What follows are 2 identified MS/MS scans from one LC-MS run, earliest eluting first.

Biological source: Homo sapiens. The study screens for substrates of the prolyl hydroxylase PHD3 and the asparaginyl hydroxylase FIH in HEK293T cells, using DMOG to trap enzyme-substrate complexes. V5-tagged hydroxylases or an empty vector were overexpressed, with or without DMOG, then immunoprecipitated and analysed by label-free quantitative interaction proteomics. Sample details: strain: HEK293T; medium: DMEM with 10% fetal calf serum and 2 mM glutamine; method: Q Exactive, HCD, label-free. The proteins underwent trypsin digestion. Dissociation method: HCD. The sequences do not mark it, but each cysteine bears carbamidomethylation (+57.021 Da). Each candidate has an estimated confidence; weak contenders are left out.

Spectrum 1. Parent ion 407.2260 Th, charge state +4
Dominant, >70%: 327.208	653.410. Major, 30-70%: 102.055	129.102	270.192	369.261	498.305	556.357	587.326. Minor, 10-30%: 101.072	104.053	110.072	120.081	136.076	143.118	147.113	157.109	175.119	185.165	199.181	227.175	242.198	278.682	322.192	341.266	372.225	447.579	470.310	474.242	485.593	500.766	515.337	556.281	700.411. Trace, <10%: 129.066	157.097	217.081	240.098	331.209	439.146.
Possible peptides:
1. RIVEQDTMPPKGVR: 0.99
Labelled peaks:
101.072  imm(Q)
102.055  imm(E)
104.053  imm(M)
129.102  int GV-CO
157.097  int GV
157.109  y1-H2O
175.119  y1
217.081  int DT
242.198  a2
270.192  b2
278.682  y5^2
327.208  y6^2
331.209  y3
341.266  a3
369.261  b3
470.310  a4
498.305  b4
500.766  y9^2
556.281  y10-NH3^2
556.357  y5
653.410  y6

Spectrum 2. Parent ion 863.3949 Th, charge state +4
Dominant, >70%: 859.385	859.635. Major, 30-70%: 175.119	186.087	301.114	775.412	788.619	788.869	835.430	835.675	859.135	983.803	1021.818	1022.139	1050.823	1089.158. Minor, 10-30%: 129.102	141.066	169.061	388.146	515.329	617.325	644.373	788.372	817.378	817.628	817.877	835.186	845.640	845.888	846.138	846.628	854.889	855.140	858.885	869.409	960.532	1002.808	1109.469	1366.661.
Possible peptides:
1. ANDSGGPGGPSPSERDRQYCELCGKMENLLR: 0.90
Labelled peaks:
169.061  b2-NH3
175.119  y1
186.087  b2
301.114  b3
388.146  b4
515.329  y4
617.325  y10^2
644.373  y5
775.412  y6
788.372  y28^4
788.619  y28^4 13C
788.869  y28^4 13C2
845.640  y30^4
845.888  y30^4 13C
846.138  y30^4 13C2
858.885  precursor-H2O^4
859.135  precursor-NH3^4
859.385  precursor-NH3^4 13C
859.635  precursor-NH3^4 13C2
960.532  y8
983.803  y25^3
1002.808  y26^3
1021.818  y27^3
1050.823  y28^3
1089.158  y29^3
1109.469  b21^2